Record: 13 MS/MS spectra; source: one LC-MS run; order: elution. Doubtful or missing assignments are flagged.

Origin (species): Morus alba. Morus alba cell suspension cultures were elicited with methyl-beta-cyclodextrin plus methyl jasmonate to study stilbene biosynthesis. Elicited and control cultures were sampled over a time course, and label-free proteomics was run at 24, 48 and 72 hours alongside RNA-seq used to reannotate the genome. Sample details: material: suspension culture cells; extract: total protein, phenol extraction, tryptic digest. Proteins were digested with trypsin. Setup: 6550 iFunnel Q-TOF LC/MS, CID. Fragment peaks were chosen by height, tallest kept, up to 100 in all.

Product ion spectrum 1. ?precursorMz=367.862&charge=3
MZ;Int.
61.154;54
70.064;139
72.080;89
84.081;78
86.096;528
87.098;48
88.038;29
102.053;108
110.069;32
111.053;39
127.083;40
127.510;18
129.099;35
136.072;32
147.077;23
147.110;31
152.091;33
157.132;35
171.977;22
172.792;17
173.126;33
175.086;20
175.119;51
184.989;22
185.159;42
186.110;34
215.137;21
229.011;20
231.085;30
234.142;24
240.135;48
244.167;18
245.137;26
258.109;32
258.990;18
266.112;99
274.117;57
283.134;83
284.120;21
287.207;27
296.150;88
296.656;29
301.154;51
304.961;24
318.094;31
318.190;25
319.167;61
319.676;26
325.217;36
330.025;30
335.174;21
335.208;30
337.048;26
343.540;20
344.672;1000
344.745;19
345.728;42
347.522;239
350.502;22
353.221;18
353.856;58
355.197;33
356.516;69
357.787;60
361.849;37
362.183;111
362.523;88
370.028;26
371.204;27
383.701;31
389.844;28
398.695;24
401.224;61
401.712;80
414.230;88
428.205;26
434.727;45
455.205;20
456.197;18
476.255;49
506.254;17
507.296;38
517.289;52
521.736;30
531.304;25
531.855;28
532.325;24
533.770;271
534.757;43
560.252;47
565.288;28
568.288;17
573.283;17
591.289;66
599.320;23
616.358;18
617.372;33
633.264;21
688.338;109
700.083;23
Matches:
  EK[+43.0058]LPGYHSK (favoured)
Fragment annotation:
- immonium P, 70.064
- immonium K-NH3, 84.081
- immonium L/I, 86.096
- immonium L/I M+1, 87.098
- immonium H, 110.069
- y1, 147.110
- y2, 234.142
- b2-NH3, 284.120
- y5^2+, 296.150
- b2, 301.154
- y6^2+, 344.672
- p-NH3^3+, 362.183
- y3, 371.204
- y7^2+, 401.224
- b3, 414.230
- b7^2+, 434.727
- int PGYH, 455.205
- y5-H2O, 573.283
- y5, 591.289
- y6, 688.338

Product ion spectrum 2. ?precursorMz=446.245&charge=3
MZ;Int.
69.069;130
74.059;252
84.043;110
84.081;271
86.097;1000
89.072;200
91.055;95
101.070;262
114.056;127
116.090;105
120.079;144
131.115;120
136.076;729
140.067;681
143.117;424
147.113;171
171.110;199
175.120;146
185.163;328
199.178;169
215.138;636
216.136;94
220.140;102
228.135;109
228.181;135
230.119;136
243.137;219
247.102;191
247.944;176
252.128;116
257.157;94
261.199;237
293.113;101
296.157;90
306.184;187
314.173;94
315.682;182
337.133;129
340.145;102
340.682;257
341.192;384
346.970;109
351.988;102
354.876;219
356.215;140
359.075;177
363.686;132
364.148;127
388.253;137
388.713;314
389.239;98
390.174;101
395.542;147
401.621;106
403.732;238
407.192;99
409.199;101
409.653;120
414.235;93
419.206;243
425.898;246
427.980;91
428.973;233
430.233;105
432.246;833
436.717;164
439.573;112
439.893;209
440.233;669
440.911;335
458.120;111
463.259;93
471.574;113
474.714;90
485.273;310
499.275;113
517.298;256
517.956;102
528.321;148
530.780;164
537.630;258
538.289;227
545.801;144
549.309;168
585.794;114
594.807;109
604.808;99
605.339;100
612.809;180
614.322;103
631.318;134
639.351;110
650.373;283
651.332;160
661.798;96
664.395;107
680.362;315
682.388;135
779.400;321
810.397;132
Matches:
  LEK[+43.0058]AATYEQIK (outside chance)
Fragment annotation:
- y1^2+, 74.059
- immonium E-H2O, 84.043
- immonium K-NH3, 84.081
- immonium L/I, 86.097
- immonium Q, 101.070
- immonium Y, 136.076
- y1, 147.113
- a2, 215.138
- b2, 243.137
- y5^2+, 340.682
- y3, 388.253
- int AATY, 407.192
- b3, 414.235
- p-H2O^3+, 440.233
- b4, 485.273
- y4, 517.298
- b5-H2O, 538.289
- b6-H2O, 639.351
- y5, 680.362

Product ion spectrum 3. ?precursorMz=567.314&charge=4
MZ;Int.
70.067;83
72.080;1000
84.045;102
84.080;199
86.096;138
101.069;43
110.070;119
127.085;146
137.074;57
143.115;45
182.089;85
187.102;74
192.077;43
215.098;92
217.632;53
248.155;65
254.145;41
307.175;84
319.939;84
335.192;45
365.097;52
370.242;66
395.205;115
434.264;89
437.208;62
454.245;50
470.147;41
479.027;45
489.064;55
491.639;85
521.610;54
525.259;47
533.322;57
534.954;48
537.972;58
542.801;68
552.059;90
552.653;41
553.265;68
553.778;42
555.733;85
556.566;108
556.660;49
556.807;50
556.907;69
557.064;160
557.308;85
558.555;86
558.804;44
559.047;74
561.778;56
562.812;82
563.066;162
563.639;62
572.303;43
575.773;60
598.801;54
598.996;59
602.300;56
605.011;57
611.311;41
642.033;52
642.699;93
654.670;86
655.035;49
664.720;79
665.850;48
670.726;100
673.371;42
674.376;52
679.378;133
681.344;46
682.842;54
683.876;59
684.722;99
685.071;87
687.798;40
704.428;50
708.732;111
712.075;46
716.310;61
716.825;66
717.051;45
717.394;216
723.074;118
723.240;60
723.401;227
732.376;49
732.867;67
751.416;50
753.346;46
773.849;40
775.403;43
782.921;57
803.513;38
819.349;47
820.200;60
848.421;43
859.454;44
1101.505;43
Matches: no peptide assigned

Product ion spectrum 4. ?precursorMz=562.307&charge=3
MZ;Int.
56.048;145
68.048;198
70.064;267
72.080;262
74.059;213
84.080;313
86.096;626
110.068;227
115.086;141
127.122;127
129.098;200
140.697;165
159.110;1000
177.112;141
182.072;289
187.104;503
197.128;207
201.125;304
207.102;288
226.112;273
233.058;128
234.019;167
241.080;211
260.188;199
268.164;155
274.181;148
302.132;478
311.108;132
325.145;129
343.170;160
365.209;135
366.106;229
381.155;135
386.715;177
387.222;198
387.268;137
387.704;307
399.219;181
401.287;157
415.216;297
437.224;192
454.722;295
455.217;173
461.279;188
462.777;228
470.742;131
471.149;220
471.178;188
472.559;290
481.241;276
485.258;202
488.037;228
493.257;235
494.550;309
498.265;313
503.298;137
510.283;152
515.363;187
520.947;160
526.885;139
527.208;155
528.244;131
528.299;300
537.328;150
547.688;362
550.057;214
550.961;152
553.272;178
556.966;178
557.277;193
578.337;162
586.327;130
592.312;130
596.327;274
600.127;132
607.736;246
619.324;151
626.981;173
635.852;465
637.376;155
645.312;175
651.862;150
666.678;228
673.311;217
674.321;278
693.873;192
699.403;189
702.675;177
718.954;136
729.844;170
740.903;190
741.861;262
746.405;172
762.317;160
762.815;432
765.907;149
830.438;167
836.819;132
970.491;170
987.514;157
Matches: no reliable match

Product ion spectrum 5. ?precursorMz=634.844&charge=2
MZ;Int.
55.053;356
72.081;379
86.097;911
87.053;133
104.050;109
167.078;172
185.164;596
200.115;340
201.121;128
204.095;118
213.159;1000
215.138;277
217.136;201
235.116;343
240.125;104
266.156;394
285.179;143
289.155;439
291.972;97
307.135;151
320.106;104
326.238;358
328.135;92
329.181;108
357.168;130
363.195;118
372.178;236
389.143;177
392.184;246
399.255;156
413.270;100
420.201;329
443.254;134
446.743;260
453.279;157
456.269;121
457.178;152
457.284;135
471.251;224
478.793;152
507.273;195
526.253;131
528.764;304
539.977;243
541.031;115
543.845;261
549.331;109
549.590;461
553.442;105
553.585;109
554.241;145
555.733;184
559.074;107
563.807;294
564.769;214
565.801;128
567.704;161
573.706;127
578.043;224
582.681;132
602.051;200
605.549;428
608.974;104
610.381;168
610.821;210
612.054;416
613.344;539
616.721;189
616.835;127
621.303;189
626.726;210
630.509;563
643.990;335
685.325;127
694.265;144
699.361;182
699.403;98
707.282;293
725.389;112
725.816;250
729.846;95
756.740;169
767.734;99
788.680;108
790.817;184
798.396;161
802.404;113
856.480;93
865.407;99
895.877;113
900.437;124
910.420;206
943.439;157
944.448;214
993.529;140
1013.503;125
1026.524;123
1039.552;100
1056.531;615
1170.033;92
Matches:
  VLLSKDFFEK[+43.0058] (favoured)
  VLLSK[+43.0058]DFFEK (outside chance)
Localization is not certain.
Fragment annotation, assuming the first:
- immonium V, 72.081
- immonium L/I, 86.097
- a2, 185.164
- b2, 213.159
- b3, 326.238
- b4, 413.270
- y6-NH3^2+, 420.201
- y8^2+, 528.764
- y7, 943.439
- y8, 1056.531

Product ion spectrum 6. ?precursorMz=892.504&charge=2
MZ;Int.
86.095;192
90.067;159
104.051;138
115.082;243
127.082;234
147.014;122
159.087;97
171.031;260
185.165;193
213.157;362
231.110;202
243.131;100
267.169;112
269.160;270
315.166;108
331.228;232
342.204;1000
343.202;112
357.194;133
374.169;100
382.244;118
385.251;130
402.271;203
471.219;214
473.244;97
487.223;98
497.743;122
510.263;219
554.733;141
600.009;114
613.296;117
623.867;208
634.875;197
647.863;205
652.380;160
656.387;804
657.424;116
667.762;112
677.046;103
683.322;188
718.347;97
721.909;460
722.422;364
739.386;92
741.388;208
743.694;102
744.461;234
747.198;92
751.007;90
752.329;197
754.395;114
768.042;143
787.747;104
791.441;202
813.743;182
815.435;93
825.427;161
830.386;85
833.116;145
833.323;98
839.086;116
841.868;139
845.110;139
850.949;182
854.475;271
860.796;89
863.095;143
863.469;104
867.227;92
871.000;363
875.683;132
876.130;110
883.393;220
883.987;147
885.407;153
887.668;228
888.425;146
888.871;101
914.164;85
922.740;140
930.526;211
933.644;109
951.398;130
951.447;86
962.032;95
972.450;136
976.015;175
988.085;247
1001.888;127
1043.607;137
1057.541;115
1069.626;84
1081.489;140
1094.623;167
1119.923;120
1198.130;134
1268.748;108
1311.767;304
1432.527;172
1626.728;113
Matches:
  LVEMPK[+43.0058]LGESAAIAAIK (uncertain)
  IVEMPK[+43.0058]LGESAAIAALK (uncertain)
These differ only by I and L, which have the same mass.
Fragment annotation, assuming the first:
- immonium L/I, 86.095
- immonium M, 104.051
- a2, 185.165
- b2, 213.157
- y3, 331.228
- b3, 342.204
- int PK[+43.0058]L, 382.244
- y4-NH3, 385.251
- y4, 402.271
- b4, 473.244
- y13-NH3^2+, 647.863
- y13^2+, 656.387
- y7, 657.424
- y14^2+, 721.909
- b6, 741.388
- y8, 744.461
- b15-NH3^2+, 754.395
- b7, 854.475
- p-NH3^2+, 883.987
- y10, 930.526
- y11, 1043.607
- y13, 1311.767

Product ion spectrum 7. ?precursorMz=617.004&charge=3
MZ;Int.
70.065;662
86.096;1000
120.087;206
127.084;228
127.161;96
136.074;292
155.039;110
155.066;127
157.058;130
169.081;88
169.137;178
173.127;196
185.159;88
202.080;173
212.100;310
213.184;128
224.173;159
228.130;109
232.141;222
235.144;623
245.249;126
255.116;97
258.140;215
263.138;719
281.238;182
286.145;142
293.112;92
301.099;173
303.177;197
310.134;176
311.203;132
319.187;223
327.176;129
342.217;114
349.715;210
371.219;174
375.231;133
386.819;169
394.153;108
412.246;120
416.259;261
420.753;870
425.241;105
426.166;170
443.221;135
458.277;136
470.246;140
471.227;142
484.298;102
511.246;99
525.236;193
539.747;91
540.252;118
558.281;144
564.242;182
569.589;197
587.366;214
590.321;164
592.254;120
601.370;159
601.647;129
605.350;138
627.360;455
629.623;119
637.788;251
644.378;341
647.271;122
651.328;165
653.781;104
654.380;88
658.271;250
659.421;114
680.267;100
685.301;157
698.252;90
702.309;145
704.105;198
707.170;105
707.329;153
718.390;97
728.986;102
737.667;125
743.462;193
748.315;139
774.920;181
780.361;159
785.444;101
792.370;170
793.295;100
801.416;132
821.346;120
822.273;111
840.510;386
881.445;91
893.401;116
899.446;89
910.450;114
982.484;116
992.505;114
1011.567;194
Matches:
  VYFDISIGNPVGK[+43.0058]LAGR (probable)
Formula: C84H133N23O24
Fragment annotation:
- immonium P, 70.065
- immonium L/I, 86.096
- immonium Y, 136.074
- y2, 232.141
- a2, 235.144
- b2, 263.138
- y3-NH3, 286.145
- y3, 303.177
- y8-NH3^2+, 412.246
- y4, 416.259
- y8^2+, 420.753
- int YFD, 426.166
- b4, 525.236
- y5, 587.366
- y6-NH3, 627.360
- y6, 644.378
- y13-NH3^2+, 654.380
- b6-H2O, 707.329
- y7, 743.462
- y8, 840.510
- y10, 1011.567

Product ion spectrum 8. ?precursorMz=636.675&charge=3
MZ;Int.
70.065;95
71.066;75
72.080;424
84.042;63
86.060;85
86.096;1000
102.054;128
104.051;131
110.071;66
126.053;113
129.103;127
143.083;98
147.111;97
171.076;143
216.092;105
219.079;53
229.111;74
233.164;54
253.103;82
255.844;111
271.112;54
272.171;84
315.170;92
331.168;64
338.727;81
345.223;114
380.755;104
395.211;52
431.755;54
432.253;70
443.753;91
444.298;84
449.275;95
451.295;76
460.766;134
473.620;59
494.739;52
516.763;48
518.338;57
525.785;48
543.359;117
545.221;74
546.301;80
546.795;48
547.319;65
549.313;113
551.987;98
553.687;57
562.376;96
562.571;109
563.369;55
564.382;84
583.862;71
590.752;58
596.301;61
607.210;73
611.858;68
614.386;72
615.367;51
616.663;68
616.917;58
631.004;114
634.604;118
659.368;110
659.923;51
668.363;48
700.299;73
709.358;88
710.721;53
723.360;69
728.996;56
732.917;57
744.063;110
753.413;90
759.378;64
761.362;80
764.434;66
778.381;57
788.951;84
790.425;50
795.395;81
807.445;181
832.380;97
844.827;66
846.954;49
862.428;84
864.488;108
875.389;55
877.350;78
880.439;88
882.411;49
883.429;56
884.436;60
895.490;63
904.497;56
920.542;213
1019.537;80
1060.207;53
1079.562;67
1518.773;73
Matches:
  NTVEC[+57.0215]ITGIISK[+43.0058]TISTK (favoured)
  NTVEC[+57.0215]ITGIISKTISTK[+43.0058] (outside chance)
Localization is not certain.
Fragment annotation, assuming the first:
- immonium V, 72.080
- immonium E-H2O, 84.042
- immonium L/I, 86.096
- immonium E, 102.054
- y1-H2O, 129.103
- y1, 147.111
- b2, 216.092
- b3, 315.170
- y8^2+, 460.766
- y5, 549.313
- p-NH3^3+, 631.004
- b6-NH3, 700.299
- y13^2+, 732.917
- y7-NH3, 790.425
- y7, 807.445
- y15^2+, 846.954
- b8, 875.389
- y8, 920.542

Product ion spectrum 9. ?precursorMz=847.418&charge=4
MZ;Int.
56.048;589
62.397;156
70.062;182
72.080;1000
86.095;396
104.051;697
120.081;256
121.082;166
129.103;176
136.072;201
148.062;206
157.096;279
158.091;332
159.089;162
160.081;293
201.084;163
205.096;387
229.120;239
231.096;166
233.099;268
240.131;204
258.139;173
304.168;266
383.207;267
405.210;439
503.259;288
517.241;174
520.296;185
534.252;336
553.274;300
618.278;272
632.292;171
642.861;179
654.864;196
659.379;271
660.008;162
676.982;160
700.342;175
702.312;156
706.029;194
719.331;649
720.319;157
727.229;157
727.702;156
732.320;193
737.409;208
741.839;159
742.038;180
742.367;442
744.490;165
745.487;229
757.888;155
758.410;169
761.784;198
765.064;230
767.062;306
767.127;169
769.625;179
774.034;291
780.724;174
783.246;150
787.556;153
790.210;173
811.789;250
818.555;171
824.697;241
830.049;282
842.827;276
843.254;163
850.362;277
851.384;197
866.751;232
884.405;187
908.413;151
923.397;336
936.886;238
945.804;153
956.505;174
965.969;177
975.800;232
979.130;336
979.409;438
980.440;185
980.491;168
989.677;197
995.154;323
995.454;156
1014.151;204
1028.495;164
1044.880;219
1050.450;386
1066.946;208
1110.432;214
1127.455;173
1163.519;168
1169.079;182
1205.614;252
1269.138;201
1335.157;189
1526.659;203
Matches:
  FGVTEFVNPK[+43.0058]DHEKPVQEVIAEMTDGGVDR (outside chance)
  FGVTEFVNPKDHEK[+43.0058]PVQEVIAEMTDGGVDR (outside chance)
Localization is not certain.
Fragment annotation, assuming the first:
- immonium V, 72.080
- immonium L/I, 86.095
- immonium M, 104.051
- immonium F, 120.081
- y1-NH3, 158.091
- b2, 205.096
- b3, 304.168
- b4, 405.210
- y5, 503.259
- b5, 534.252
- y6, 618.278
- y7-NH3, 702.312
- y7, 719.331
- b19^3+, 742.038
- y20^3+, 742.367
- y8, 850.362
- y9, 979.409
- y27^3+, 1028.495
- y10, 1050.450
- y11, 1163.519
- b20^2+, 1169.079
- b22^2+, 1269.138

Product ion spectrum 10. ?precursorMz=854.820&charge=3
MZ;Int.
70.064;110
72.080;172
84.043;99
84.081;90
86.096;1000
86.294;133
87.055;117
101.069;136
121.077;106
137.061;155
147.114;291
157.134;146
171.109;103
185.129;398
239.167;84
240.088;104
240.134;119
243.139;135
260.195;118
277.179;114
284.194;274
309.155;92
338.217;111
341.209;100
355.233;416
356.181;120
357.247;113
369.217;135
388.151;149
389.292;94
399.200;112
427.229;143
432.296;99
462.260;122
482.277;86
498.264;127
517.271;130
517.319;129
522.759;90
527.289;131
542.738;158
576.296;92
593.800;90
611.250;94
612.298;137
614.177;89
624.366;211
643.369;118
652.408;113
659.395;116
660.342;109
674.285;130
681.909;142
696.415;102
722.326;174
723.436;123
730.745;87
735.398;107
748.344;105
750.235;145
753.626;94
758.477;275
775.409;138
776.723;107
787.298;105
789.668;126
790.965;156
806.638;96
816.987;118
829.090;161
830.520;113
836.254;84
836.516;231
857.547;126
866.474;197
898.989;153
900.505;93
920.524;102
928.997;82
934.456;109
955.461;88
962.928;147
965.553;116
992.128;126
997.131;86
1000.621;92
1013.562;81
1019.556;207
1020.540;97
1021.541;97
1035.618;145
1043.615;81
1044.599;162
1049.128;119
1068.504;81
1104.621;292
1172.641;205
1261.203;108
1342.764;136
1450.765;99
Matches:
  ALVAPASLIAQNAGIEGEVVVEK[+43.0058]IK (favoured)
  ALVAPASLIAQNAGIEGEVVVEKIK[+43.0058] (outside chance)
Localization is not certain.
Fragment annotation, assuming the first:
- immonium P, 70.064
- immonium V, 72.080
- immonium E-H2O, 84.043
- immonium K-NH3, 84.081
- immonium L/I, 86.096
- immonium N, 87.055
- immonium Q, 101.069
- y1, 147.114
- a2, 157.134
- b2, 185.129
- int APA, 240.134
- y2, 260.195
- b3, 284.194
- b4, 355.233
- int IAQN, 427.229
- y11^2+, 643.369
- b8, 723.436
- y6, 758.477
- b9, 836.516
- y7, 857.547
- y17^2+, 920.524
- b11, 1035.618
- y9, 1043.615
- y21^2+, 1104.621
- y10, 1172.641
- y12, 1342.764

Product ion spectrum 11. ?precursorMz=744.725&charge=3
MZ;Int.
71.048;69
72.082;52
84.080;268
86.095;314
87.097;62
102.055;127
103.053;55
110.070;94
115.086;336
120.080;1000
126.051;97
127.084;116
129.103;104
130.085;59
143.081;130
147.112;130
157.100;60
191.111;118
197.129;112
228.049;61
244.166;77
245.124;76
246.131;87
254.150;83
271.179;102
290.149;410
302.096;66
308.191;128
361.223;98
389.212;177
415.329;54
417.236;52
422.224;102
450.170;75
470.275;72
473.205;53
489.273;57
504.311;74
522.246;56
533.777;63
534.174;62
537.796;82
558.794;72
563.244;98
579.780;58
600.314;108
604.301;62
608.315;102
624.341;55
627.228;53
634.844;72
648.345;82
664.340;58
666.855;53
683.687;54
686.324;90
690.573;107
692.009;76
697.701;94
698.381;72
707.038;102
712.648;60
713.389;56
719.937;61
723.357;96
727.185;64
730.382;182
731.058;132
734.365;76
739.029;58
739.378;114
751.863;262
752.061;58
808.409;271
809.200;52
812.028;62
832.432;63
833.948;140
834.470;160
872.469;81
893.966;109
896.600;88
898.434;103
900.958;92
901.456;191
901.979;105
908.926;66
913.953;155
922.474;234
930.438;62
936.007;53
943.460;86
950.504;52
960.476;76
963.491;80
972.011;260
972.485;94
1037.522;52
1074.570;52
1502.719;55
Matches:
  AAFVGK[+43.0058]LGDDEFGHMLAGILK (probable)
Formula: C101H158N26O29S
Fragment annotation:
- immonium V, 72.082
- immonium K-NH3, 84.080
- immonium L/I, 86.095
- immonium E, 102.055
- immonium H, 110.070
- a2, 115.086
- immonium F, 120.080
- y1-H2O, 129.103
- y1-NH3, 130.085
- b2, 143.081
- y1, 147.112
- b3, 290.149
- a4, 361.223
- b4, 389.212
- y9^2+, 470.275
- b6-NH3, 600.314
- b7-NH3, 713.389
- y13^2+, 723.357
- y14^2+, 751.863
- y15^2+, 808.409
- y16^2+, 893.966
- y17-NH3^2+, 913.953
- y17^2+, 922.474
- b18^2+, 930.438
- y18-NH3^2+, 963.491
- y18^2+, 972.011
- y14, 1502.719

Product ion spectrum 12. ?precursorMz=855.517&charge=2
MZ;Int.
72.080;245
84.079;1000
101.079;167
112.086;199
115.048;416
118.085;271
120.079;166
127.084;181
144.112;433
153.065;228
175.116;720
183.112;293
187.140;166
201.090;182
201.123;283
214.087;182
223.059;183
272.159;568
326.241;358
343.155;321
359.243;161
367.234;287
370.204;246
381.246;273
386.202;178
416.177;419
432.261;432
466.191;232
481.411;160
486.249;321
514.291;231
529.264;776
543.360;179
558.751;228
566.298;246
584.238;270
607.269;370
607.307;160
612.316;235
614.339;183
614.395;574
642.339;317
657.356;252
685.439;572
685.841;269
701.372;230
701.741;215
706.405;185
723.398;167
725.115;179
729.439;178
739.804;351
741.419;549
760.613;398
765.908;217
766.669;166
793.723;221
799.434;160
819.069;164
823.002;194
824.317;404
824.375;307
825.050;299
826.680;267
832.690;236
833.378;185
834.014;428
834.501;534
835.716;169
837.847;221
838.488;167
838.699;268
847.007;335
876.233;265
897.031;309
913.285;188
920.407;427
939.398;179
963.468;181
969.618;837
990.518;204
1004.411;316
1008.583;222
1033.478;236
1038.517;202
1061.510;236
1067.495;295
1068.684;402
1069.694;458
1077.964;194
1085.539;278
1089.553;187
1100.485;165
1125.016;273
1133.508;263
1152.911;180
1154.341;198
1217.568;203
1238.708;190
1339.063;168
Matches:
  ISVNDLVIK[+43.0058]AAALALR (probable)
Formula: C76H136N22O22
Fragment annotation:
- immonium V, 72.080
- immonium R-NH3, 112.086
- y1, 175.116
- b2-H2O, 183.112
- b2, 201.123
- int LVI, 326.241
- y3, 359.243
- int SVND, 416.177
- b5, 529.264
- y5, 543.360
- y6, 614.395
- b6, 642.339
- y7, 685.439
- b7-H2O, 723.398
- b7, 741.419
- p-NH3^2+, 847.007
- y9, 969.618
- b9-NH3, 1008.583
- y10, 1068.684
- y10 M+1, 1069.694
- b12, 1238.708

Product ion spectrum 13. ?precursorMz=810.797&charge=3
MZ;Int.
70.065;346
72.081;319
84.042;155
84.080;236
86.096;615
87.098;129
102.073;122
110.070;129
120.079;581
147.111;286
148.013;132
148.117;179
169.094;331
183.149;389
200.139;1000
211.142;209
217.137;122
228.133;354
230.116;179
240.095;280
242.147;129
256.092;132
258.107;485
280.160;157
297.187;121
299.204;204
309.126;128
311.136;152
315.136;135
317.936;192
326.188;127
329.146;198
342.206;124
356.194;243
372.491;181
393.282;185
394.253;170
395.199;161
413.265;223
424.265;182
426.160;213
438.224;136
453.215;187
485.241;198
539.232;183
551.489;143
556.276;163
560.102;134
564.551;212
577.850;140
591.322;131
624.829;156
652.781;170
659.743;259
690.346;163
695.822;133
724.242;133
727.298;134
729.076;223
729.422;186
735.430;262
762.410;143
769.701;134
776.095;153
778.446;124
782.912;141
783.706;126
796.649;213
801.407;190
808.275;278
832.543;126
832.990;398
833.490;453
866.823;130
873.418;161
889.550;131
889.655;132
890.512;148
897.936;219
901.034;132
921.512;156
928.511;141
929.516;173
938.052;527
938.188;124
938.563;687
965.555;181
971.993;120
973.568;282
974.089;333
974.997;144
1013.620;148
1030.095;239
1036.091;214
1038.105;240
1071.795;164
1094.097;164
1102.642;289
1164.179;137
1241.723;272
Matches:
  NIQEAPLPLNVILSIS[+27.9949]HAVFVK (outside chance)
Fragment annotation:
- immonium P, 70.065
- immonium V, 72.081
- immonium K-NH3, 84.080
- immonium L/I, 86.096
- immonium L/I M+1, 87.098
- immonium H, 110.070
- immonium F, 120.079
- y1, 147.111
- a2, 200.139
- b2, 228.133
- int QEA-H2O, 311.136
- int QEA, 329.146
- b3, 356.194
- b4, 485.241
- b5, 556.276
- y15^2+, 832.990
- y15^2+ M+1, 833.490
- y16^2+, 889.550
- y8, 928.511
- y17^2+, 938.052
- y18^2+, 973.568
- y19^2+, 1038.105
- y11, 1241.723